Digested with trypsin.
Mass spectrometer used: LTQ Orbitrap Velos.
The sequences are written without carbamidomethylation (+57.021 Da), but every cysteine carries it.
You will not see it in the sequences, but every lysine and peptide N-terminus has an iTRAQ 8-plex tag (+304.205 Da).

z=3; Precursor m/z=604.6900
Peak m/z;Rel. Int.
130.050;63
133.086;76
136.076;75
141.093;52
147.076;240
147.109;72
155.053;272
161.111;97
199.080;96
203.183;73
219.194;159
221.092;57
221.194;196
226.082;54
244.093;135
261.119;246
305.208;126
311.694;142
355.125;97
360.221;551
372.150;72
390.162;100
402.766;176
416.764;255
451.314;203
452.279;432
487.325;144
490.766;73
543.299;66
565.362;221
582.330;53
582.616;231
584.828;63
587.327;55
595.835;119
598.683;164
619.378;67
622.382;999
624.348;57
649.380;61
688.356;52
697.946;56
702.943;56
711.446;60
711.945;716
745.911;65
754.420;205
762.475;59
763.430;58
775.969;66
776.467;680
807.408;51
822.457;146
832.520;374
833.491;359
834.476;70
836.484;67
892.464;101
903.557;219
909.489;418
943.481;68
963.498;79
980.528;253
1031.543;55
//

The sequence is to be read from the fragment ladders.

Precursor neutral mass is 1811.048 Da (m/z 604.6900, charge state 3+).

y series, read from the C-terminus, beginning at water plus a proton (19.018):
y1 147.076: +128.058 = Q
y2 261.119: +114.043 = N
y3 390.162: +129.043 = perhaps E
y4 822.457: +432.295 = K(+304.21)
y5 909.489: +87.032 = S
y6 980.528: +71.039 = A
Step from the final y ion to the whole peptide (MH+): 831.53 = a gap, left open

From the N-terminus, the b series, with one proton (1.007) as its origin:
b1 452.279: +451.272 = F with the terminal +304.21
b2 565.362: +113.083 = L/I
b3 622.382: +57.020 = G
b5 832.520: +210.138 = a gap that could be L/I + P
b6 903.557: +71.037 = A

What the steps support is FLG[gap 210.138]ASK[gap 129.043]NQ; they leave the rest open. Leu and Ile weigh the same, so both are written L.

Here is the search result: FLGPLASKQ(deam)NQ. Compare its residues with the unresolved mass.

The gap of 210.138 is PL, calculated 210.137.
The gap of 129.043 is Q(deam), calculated 129.043.
The peptide's calculated mass is 1811.040 Da.

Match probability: 99%
Matched peaks: 130.050 is y1-NH3 | 147.076 is y1 | 244.093 is y2-NH3 | 261.119 is y2 | 372.150 is y3-H2O | 390.162 is y3 | 452.279 is b1 | 490.766 is y6++ | 565.362 is b2 | 587.327 is y8-NH3++ | 595.835 is y8++ | 598.683 is prec-H2O+++ | 622.382 is b3 | 624.348 is y9++ | 649.380 is internal-SKQ(deam) | 702.943 is b8-H2O++ | 711.945 is b8++ | 776.467 is b9++ | 822.457 is y4 | 832.520 is b5 | 833.491 is b10++ | 892.464 is y5-NH3 | 903.557 is b6 | 909.489 is y5 | 963.498 is y6-NH3 | 980.528 is y6